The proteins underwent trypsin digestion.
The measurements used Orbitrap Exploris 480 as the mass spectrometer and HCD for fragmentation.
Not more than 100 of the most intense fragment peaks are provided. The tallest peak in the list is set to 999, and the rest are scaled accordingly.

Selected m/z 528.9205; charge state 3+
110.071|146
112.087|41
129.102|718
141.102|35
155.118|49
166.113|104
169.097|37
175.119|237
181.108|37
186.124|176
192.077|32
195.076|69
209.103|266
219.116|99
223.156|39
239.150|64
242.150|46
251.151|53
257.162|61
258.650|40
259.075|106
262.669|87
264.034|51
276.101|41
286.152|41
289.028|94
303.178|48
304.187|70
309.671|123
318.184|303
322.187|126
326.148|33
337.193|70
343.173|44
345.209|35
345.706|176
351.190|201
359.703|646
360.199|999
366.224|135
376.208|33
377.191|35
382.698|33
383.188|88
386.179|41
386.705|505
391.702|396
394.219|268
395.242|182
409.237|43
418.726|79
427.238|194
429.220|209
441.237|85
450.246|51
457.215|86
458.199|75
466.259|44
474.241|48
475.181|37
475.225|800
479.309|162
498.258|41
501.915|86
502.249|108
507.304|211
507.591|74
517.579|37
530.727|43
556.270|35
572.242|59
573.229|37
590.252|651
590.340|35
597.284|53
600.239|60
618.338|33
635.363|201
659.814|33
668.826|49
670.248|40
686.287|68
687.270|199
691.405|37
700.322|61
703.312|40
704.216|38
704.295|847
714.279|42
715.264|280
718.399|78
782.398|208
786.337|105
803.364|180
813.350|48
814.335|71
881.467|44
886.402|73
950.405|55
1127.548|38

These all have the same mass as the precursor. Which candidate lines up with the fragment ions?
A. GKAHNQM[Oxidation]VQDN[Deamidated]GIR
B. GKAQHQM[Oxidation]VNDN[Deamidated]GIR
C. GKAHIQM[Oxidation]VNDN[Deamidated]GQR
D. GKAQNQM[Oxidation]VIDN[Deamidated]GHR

Which one? C, GKAHIQM[Oxidation]VNDN[Deamidated]GQR. b and y ions matched: 6 for A, 4 for B, 20 for C and 4 for D.

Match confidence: 99%
Fragment ions:
175.119: y1
303.178: y2
360.199: y3
475.225: y4
590.252: y5
704.295: y6
803.364: y7
950.405: y8
700.322: y12^2
186.124: b2
257.162: b3
394.219: b4
507.304: b5
635.363: b6
318.184: b6^2
782.398: b7
391.702: b7^2
881.467: b8
441.237: b8^2
498.258: b9^2
286.152: y2-NH3
343.173: y3-NH3
457.215: y4-H2O
458.199: y4-NH3
572.242: y5-H2O
573.229: y5-NH3
686.287: y6-H2O
687.270: y6-NH3
786.337: y7-NH3
886.402: y8-CH4SO
530.727: y9-H2O^2
1127.548: y10-CH4SO
169.097: b2-NH3
239.150: b3-H2O
376.208: b4-H2O
377.191: b4-NH3
618.338: b6-NH3
309.671: b6-NH3^2
718.399: b7-CH4SO
382.698: b7-H2O^2
383.188: b7-NH3^2
366.224: a4
479.309: a5
507.591: parent-CH4SO^3
181.108: internal AH-CO
209.103: internal AH
223.156: internal HI-CO
242.150: internal IQ
251.151: internal HI
276.101: internal QM[Oxidation]
322.187: internal AHI
450.246: internal AHIQ
110.071: immonium H
112.087: immonium R-NH3